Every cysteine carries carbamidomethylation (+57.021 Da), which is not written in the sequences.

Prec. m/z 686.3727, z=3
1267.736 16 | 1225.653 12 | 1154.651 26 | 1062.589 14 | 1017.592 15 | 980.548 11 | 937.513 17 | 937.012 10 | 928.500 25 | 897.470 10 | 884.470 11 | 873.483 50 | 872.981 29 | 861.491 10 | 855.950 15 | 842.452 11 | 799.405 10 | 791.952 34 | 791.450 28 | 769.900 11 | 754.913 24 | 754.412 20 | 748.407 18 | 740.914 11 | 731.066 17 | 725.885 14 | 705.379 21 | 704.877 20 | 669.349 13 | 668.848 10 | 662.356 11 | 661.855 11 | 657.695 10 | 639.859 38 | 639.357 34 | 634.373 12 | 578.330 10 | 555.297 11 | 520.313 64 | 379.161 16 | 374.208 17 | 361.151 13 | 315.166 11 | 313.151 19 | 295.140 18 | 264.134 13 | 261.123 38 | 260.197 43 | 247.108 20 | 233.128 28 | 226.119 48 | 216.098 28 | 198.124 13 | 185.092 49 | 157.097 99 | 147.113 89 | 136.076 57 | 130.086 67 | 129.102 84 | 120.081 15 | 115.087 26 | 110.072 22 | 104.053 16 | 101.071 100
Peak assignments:
- 147.11: y1
- 260.20: y2
- 520.31: y4
- 748.41: y6
- 861.49: y7
- 1017.59: y8
- 1154.65: y9
- 1267.74: y10
- 634.37: y10^2+
- 791.45: y13^2+
- 872.98: y14^2+
- 937.01: y15^2+
- 185.09: b2
- 313.15: b3
- 129.10: y1-18
- 130.09: y1-17
- 928.50: y15-17^2+
- 295.14: b3-18
- 157.10: a2
- 198.12: internal-PQ-28
- 216.10: internal-SQ
- 226.12: internal-PQ
- 233.13: internal-PY-28
- 261.12: internal-PY
- 315.17: internal-SQV
- 361.15: internal-QYS-18
- 374.21: internal-PYL
- 379.16: internal-QYS
- 101.07: Imm-Q
- 104.05: Imm-M
- 110.07: Imm-H
- 136.08: Imm-Y
- 791.95: y13^2+ M+1
- 873.48: y14^2+ M+1
- 937.51: y15^2+ M+1
Possible peptides:
1) SPQYSQVIHRLPMPYLK (high)
Modifications: none; Calculated mass: 2056.0928 Da; Mass error: +1.7 ppm; Matched intensity: 73%; Bond coverage: 11 of 16; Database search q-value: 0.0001; Order not fixed by the main ion series: S1-P2, S5-V7, P12-M13, P14-Y15

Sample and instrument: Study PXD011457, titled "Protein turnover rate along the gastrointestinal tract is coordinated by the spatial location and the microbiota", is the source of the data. Species: Mus musculus. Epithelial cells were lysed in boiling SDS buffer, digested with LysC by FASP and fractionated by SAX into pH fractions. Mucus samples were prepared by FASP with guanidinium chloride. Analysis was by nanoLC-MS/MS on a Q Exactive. Sample details: fraction: SAX fraction pH 3. MS2 fragmentation method: HCD.